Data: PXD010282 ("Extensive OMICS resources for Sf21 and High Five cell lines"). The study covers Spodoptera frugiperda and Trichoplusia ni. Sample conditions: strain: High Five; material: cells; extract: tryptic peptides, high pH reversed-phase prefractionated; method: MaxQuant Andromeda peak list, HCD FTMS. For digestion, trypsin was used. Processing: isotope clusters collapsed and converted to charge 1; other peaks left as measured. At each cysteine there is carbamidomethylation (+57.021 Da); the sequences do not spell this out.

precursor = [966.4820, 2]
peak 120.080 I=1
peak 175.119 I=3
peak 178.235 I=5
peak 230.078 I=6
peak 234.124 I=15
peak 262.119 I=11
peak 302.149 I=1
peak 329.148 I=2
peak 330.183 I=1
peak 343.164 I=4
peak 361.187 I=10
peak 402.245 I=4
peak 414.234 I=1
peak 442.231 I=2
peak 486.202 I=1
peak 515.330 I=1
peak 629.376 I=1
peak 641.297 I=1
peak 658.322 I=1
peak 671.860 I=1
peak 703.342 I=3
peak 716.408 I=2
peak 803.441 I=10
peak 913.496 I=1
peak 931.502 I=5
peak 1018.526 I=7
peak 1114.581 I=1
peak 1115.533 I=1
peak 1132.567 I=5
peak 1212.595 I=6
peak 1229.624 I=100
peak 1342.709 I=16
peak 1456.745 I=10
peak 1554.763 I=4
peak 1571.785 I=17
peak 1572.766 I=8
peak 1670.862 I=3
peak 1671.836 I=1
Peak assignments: y11 = 1229.624, y14 = 1571.785, y12 = 1342.709, a2 = 234.124, b2 = 262.119, b3 = 361.187, y7 = 803.441, y13 = 1456.745, y9 = 1018.526, internal-N(+0.98)N = 230.078, y11-17 = 1212.595, y10 = 1132.567, y8 = 931.502, y3 = 402.245, internal-N(+0.98)NL = 343.164, y14-17 = 1554.763, y15 = 1670.862, b6 = 703.342, y1 = 175.119, internal-VN(+0.98)NL = 442.231, y6 = 716.408, internal-VN(+0.98)N = 329.148, y10-17 = 1115.533, imm. F = 120.080, y12^2+ = 671.860, y4 = 515.330, y10-18 = 1114.581, y5 = 629.376, y8-18 = 913.496
Rank 1: NFVN(+0.98)NLPNSQSSNINLR
Conf.: fairly confident
Could also be: NFVNN(+0.98)LPNSQSSNINLR, doubtful
The peaks do not settle the modification site.
Precursor error: -0.1 ppm | Share of listed intensity explained: 92% | Bond coverage: 14 of 16 | Order taken from the database: N1-F2, N15-L16